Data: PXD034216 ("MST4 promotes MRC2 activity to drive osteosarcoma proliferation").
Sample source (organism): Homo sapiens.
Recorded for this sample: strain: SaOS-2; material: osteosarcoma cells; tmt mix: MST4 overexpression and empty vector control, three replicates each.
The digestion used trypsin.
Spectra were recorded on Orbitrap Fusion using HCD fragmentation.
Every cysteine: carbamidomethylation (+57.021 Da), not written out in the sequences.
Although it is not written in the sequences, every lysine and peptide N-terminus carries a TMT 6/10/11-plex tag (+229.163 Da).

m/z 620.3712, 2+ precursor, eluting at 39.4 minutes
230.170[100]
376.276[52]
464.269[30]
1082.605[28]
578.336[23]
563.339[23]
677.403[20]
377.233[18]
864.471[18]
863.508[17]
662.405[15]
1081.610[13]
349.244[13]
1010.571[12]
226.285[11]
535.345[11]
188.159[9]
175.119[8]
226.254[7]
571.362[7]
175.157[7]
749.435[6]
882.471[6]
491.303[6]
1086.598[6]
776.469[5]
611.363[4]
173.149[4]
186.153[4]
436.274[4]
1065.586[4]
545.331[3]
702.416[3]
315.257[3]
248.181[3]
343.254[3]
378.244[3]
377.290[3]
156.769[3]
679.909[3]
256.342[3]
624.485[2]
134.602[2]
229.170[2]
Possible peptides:
1) FSVVSDK, 99%
Mods: only the fixed ones; Formula: C51[13C]8H96N10[15N]2O16; Matched intensity: 70%; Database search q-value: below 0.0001; Protein: FACT complex subunit SPT16 (SUPT16H, Q9Y5B9); Residues: 257-263; Organism: Homo sapiens; Neutral mass: 1238.728 Da; Residues the ladder does not order: none
Matched peaks: {"230.170": "cleaved tag", "376.276": "y1", "464.269": "b2", "578.336": "y3", "563.339": "b3", "677.403": "y4", "377.233": "b1", "864.471": "b6", "863.508": "y6", "662.405": "b4", "349.244": "a1", "535.345": "a3", "749.435": "b5", "491.303": "y2", "776.469": "y5", "611.363": "parent-H2O++", "436.274": "a2", "545.331": "b3-H2O"}